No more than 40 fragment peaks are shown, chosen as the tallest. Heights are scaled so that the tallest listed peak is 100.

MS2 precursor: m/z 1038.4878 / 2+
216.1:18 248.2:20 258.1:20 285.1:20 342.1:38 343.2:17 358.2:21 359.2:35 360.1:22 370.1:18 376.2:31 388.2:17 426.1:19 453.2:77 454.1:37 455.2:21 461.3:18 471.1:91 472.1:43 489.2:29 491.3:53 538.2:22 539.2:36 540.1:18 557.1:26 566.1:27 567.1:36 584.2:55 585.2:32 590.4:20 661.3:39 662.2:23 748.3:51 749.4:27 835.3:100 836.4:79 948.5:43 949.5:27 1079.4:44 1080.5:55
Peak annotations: {"248.2": "y2 +TK", "376.2": "y3 +Q", "491.3": "y4 +D", "661.3": "y6 +GL", "748.3": "y7 +S", "835.3": "y8 +S", "948.5": "y9 +I", "1079.4": "y10 +M", "388.2": "b4", "489.2": "b5 +T", "358.2": "y3-H2O", "370.1": "b4-H2O", "471.1": "b5-H2O", "584.2": "b6-H2O", "461.3": "a5", "749.4": "y7 isotope", "949.5": "y9 isotope"}
Leading candidate: EGSNTIYTMMISSGLDQTK (confident)
Mods: none
Theoretical neutral mass: 2074.9551 Da
Precursor error: +2.9 ppm
Matched intensity: 48%
Bond coverage: 10 of 18
Source protein: Putative L,D-transpeptidase YciB (yciB, C0SP99)
Residues: 83-101
Order not fixed by the main ion series: E1-N4, I6-M9, G14-L15, T18-K19

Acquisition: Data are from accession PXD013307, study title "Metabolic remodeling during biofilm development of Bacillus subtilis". Biological source: Bacillus subtilis subsp. subtilis NCIB 3610 = ATCC 6051 = DSM 10. The sample: strain: NCIB 3610; material: pellicle biofilm cells; time: 32 h. Proteolysis: trypsin. The spectra were recorded with HCD fragmentation. Expect fragment mass errors of up to 0.5 m/z.